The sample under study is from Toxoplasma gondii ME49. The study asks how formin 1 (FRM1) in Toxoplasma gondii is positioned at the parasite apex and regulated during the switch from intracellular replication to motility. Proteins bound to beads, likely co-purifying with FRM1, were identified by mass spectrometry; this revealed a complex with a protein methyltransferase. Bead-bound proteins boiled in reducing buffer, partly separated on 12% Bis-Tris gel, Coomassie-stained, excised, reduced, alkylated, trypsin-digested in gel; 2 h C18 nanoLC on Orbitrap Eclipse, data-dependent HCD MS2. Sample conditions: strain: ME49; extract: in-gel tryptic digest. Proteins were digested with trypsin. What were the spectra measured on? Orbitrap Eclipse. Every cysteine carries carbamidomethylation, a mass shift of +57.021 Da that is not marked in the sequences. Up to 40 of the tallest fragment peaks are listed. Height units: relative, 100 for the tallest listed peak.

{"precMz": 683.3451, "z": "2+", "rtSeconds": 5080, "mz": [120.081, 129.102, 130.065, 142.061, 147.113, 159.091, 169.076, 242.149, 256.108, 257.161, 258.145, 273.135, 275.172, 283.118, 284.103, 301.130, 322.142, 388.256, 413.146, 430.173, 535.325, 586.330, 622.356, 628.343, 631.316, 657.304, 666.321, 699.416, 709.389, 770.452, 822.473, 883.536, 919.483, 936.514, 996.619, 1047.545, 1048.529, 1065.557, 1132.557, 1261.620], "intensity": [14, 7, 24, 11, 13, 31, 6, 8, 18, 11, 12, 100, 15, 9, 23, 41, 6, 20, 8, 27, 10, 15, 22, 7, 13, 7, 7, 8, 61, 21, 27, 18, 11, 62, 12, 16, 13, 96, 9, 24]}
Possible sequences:
1. NWENLSSFLQK - high, 99%
Modifications: none | Calculated monoisotopic mass: 1364.6725 Da | Intensity explained: 78% | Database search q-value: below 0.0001 | Taxon: Toxoplasma gondii | Order not fixed by the main ion series: N1-W2
Fragment annotation: 120.081 = immonium F; 129.102 = y1-H2O; 147.113 = y1; 159.091 = immonium W; 242.149 = int. LQ; 257.161 = y2-H2O; 258.145 = y2-NH3; 273.135 = a2; 275.172 = y2; 283.118 = b2-H2O; 284.103 = b2-NH3; 301.130 = b2; 322.142 = int. SSF; 388.256 = y3; 413.146 = b3-NH3; 430.173 = b3; 535.325 = y4; 622.356 = y5; 657.304 = b5; 709.389 = y6; 822.473 = y7; 919.483 = y8-NH3; 936.514 = y8; 1047.545 = y9-H2O; 1048.529 = y9-NH3; 1065.557 = y9